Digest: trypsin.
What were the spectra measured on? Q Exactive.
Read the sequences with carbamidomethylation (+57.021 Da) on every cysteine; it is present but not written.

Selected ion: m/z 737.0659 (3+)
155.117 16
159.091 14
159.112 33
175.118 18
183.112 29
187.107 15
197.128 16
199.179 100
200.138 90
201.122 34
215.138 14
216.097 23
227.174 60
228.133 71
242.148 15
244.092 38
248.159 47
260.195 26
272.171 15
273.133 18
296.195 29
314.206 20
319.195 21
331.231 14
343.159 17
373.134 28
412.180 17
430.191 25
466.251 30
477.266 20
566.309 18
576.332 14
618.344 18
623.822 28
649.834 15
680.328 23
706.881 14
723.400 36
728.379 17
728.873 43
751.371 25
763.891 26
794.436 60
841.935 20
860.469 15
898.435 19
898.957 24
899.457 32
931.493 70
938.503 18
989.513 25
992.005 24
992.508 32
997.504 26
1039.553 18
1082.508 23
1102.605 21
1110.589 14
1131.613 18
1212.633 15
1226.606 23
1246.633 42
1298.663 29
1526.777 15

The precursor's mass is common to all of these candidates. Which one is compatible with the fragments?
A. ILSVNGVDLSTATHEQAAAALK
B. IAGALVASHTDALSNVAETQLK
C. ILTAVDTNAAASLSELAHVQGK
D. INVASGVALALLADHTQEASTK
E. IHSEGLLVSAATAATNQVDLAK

Pick A, ILSVNGVDLSTATHEQAAAALK. b and y ion matches: 14 for A, 7 for B, 2 for C, 3 for D and 3 for E.

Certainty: 99%
Peak labels: 199.179 = a2, 227.174 = b2, 260.195 = y2, 296.195 = b3-H2O, 314.206 = b3, 331.231 = y3, 649.834 = y13^2, 763.891 = y15^2, 841.935 = y17^2, 898.957 = y18^2, 899.457 = y18^2 iso1, 938.503 = y9, 992.005 = y20^2, 992.508 = y20^2 iso1, 1039.553 = y10, 1110.589 = y11, 1298.663 = y13, 1526.777 = y15